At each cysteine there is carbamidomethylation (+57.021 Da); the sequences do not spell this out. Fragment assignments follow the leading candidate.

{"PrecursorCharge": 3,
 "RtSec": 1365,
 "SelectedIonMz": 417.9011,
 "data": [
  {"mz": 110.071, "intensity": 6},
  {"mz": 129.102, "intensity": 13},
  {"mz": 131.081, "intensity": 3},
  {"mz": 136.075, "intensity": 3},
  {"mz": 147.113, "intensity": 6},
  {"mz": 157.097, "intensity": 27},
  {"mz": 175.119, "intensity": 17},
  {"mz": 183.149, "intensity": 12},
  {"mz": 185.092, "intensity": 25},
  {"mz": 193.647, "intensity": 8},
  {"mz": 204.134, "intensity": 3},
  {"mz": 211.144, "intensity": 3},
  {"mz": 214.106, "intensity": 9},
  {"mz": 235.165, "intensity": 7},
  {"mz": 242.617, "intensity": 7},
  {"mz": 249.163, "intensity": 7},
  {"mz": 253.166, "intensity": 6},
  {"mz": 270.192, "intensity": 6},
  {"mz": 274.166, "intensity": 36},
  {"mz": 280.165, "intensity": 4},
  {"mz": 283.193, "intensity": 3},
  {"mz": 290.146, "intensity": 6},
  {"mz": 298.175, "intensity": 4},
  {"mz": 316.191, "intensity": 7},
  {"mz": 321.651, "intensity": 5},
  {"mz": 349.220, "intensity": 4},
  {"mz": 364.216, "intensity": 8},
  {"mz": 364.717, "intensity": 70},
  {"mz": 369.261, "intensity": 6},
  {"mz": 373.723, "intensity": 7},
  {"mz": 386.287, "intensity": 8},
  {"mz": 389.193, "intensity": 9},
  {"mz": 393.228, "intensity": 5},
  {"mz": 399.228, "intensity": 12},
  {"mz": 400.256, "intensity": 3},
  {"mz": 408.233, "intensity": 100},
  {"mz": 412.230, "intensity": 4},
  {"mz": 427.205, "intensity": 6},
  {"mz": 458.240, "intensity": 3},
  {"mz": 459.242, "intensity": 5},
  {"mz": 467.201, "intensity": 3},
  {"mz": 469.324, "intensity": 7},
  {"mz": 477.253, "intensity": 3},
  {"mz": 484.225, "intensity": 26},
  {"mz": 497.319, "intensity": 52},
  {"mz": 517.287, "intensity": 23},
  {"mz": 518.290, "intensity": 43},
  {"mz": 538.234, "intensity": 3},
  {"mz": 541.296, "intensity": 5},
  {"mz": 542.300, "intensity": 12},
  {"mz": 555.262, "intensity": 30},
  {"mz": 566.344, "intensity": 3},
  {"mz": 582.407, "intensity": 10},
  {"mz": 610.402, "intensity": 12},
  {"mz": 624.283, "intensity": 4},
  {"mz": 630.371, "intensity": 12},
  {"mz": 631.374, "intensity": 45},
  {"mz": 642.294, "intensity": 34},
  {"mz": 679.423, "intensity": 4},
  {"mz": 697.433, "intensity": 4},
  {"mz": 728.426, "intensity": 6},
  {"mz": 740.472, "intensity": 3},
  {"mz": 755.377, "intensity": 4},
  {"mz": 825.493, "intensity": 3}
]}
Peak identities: 175.119 -> y1 +R; 290.146 -> y2 +D; 427.205 -> y3 +H; 214.106 -> y3++; 484.225 -> y4 +G; 242.617 -> y4++; 555.262 -> y5 +A; 642.294 -> y6 +S; 321.651 -> y6++; 755.377 -> y7 +I; 270.192 -> b2 +IR; 369.261 -> b3 +V; 497.319 -> b4 +Q; 249.163 -> b4++; 610.402 -> b5 +I; 697.433 -> b6 +S; 349.220 -> b6++; 825.493 -> b8 +AG; 467.201 -> y4-NH3; 538.234 -> y5-NH3; 624.283 -> y6-H2O; 253.166 -> b2-NH3; 679.423 -> b6-H2O; 469.324 -> a4; 582.407 -> a5; 412.230 -> parent-NH3+++; 110.071 -> imm H
Candidates:
1. IRVQISAGHDR, probability 0.99
Calculated mass: 1250.6844 Da
Mass error: -2.3 ppm
Share of listed intensity explained: 34%
Cleavages seen: 9 of 10
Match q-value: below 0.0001
Source protein: 2-amino-3-ketobutyrate coenzyme A ligase (kbl, A0A2G9II59)
Observed mass: 1250.681 Da

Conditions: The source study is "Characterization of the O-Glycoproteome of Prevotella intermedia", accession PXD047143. The sample analysed here came from Prevotella intermedia ATCC 25611 = DSM 20706. Protein digestion was performed with trypsin. MS instrument: Orbitrap Fusion Lumos.